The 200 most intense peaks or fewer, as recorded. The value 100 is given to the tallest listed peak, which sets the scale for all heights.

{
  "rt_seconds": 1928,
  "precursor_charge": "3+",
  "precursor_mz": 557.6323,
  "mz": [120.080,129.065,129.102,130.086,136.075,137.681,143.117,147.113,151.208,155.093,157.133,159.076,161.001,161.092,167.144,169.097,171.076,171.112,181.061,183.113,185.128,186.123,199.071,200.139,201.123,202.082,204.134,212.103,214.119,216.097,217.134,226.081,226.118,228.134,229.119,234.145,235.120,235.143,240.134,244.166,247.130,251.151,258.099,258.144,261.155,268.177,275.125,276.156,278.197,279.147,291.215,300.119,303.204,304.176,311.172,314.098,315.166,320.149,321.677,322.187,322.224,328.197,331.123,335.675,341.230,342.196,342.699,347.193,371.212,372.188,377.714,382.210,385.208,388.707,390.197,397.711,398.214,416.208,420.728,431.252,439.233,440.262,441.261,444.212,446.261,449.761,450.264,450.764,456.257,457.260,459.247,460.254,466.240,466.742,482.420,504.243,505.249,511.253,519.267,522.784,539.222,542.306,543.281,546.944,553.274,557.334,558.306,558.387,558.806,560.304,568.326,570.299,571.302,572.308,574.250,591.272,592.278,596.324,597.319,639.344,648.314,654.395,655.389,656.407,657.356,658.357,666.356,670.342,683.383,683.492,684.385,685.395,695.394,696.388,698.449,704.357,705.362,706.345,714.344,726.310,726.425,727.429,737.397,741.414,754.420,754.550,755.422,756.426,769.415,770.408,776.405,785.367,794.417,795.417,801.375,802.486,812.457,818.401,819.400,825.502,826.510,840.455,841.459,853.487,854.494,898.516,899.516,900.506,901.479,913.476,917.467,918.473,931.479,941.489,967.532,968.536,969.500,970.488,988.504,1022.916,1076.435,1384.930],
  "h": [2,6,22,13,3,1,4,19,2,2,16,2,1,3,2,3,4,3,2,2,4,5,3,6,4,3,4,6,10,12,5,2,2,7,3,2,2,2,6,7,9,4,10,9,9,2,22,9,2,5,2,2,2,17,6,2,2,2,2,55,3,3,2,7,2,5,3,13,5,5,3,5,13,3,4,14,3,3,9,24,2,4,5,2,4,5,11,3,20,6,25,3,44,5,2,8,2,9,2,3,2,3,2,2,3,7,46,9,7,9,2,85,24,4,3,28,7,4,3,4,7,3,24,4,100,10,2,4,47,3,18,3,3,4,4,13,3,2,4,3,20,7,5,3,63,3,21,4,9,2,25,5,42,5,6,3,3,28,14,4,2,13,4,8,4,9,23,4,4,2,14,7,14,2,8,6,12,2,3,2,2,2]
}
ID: RAIDNLAVNLSNENK
Confidence: confident, 99%
Calculated monoisotopic mass: 1669.8747 Da; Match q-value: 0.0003
Annotation:
129.10  y1-H2O
130.09  y1-NH3
147.11  y1
261.16  y2
315.17  int(NLS)
331.12  int(SNE)
341.23  b3
342.20  b6^2
342.70  b6^2 M+1
372.19  y3-H2O
377.71  b7^2
390.20  y3
439.23  b4-NH3
444.21  int(LSNE)
456.26  b4
457.26  b4 M+1
504.24  y4
505.25  y4 M+1
542.31  a5
553.27  b5-NH3
570.30  b5
571.30  b5 M+1
572.31  b5 M+2
574.25  y5-NH3
591.27  y5
592.28  y5 M+1
655.39  a6
666.36  b6-NH3
683.38  b6
684.39  b6 M+1
704.36  y6
705.36  y6 M+1
726.43  a7
727.43  a7 M+1
737.40  b7-NH3
754.42  b7
755.42  b7 M+1
756.43  b7 M+2
801.38  y7-NH3
818.40  y7
819.40  y7 M+1
853.49  b8
854.49  b8 M+1
917.47  y8
918.47  y8 M+1
967.53  b9
968.54  b9 M+1
970.49  y9-H2O
988.50  y9

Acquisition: Digestion of the proteins employed trypsin. Acquisition details: instrument Q Exactive HF, fragmentation HCD.